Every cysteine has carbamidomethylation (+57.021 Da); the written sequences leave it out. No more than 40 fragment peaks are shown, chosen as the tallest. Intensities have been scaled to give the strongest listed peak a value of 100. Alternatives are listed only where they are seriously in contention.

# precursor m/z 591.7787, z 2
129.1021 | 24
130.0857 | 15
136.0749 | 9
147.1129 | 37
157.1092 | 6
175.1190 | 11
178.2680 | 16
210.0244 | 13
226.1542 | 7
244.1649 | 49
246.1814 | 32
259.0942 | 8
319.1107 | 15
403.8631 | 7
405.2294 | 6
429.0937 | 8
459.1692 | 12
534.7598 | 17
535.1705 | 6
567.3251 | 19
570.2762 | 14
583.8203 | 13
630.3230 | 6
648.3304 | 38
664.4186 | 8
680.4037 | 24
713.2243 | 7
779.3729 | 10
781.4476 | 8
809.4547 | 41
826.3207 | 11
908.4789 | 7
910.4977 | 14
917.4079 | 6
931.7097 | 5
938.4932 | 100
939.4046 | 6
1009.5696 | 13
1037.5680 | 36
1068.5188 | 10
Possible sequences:
1. [+43.0058]-ACDEGHIIPK - 90%
Modified residues: carbamylation on the N-terminus; Error: -6.0 ppm; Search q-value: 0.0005; Precursor neutral mass: 1181.543 Da; Residues the ladder does not order: D3-E4, G5-H6
Fragment annotation:
129.1021 | 24 y1-18
130.0857 | 15 y1-17
136.0749 | 9 none
147.1129 | 37 y1
157.1092 | 6 none
175.1190 | 11 none
178.2680 | 16 none
210.0244 | 13 none
226.1542 | 7 y2-18
244.1649 | 49 y2
246.1814 | 32 none
259.0942 | 8 none
319.1107 | 15 none
403.8631 | 7 none
405.2294 | 6 none
429.0937 | 8 none
459.1692 | 12 none
534.7598 | 17 y9^2
535.1705 | 6 none
567.3251 | 19 none
570.2762 | 14 none
583.8203 | 13 none
630.3230 | 6 none
648.3304 | 38 none
664.4186 | 8 y6
680.4037 | 24 none
713.2243 | 7 b6
779.3729 | 10 none
781.4476 | 8 none
809.4547 | 41 none
826.3207 | 11 b7
908.4789 | 7 y8
910.4977 | 14 none
917.4079 | 6 none
931.7097 | 5 none
938.4932 | 100 none
939.4046 | 6 b8
1009.5696 | 13 none
1037.5680 | 36 none
1068.5188 | 10 y9

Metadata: Origin (species): Mus musculus. Conditions of this sample: material: liver; time: adult; extract: 80S ribosome (monosome) proteins. Protease for the digest: trypsin. Data were collected with HCD fragmentation on Orbitrap Fusion Lumos.